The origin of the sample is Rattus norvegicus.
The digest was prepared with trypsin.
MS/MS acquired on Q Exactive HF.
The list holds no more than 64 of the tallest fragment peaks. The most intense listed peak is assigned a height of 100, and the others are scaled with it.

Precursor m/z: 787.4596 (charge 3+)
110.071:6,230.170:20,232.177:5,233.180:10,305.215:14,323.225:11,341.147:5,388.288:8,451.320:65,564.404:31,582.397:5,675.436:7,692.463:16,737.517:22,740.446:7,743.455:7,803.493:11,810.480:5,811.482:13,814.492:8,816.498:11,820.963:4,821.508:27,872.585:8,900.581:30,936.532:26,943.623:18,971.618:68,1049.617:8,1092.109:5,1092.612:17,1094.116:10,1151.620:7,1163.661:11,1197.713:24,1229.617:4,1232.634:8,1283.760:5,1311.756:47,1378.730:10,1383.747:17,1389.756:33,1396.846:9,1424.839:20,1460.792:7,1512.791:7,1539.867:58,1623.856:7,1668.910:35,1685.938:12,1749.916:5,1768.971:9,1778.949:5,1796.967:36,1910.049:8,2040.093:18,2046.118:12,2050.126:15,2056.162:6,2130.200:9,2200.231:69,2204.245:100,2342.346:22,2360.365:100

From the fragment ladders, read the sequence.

Since the precursor at m/z 787.4596 has charge 3+, its neutral mass is 2359.357 Da.

For the y series, read from the C-terminus and start from water plus a proton (19.018):
y1 451.320: +432.302 = K(+304.21)
y2 564.404: +113.084 = L/I
y3 692.463: +128.059 = Q
y4 821.508: +129.045 = E
y5 936.532: +115.024 = D
y6 1049.617: +113.085 = L/I
y7 1163.661: +114.044 = N
y9 1389.756: +226.095 = perhaps E + P (order unknown)
y10 1460.792: +71.036 = A
y11 1623.856: +163.064 = Y
Step from the last y ion to MH+: 736.51 = K(+304.21) with the terminal +304.21

For the b series, read from the N-terminus and start from a proton (1.007):
b1 737.517: +736.510 = K(+304.21) with the terminal +304.21
b2 900.581: +163.064 = Y
b3 971.618: +71.037 = A
b5 1197.713: +226.095 = perhaps E + P (order unknown)
b6 1311.756: +114.043 = N
b7 1424.839: +113.083 = L/I
b8 1539.867: +115.028 = D
b9 1668.910: +129.043 = E
b10 1796.967: +128.057 = Q
b11 1910.049: +113.082 = L/I
Going from the last b ion to the whole peptide (MH+ minus water): 432.30 = K(+304.21)

Together the steps give (+304.21)-K(+304.21)YA[226.095]NLDEQLK(+304.21), with each open stretch written as its mass. L = Leu or Ile.

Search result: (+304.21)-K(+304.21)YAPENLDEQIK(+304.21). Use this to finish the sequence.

226.095 Da is PE, whose residues add up to 226.095.
Total: 2359.357 Da calculated, 2359.357 Da from the precursor.

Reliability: secure
Fragment annotation: cleaved tag at 305.215, internal-PEN at 341.147, y1 at 451.320, y2 at 564.404, y3-NH3 at 675.436, y3 at 692.463, b1 at 737.517, y4-H2O at 803.493, y4 at 821.508, a2 at 872.585, b2 at 900.581, y5 at 936.532, a3 at 943.623, b3 at 971.618, y6 at 1049.617, y7 at 1163.661, b5 at 1197.713, a6 at 1283.760, b6 at 1311.756, y9 at 1389.756, a7 at 1396.846, b7 at 1424.839, y10 at 1460.792, b8 at 1539.867, y11 at 1623.856, b9 at 1668.910, a10 at 1768.971, b10-H2O at 1778.949, b10 at 1796.967, b11 at 1910.049, precursor at 2360.365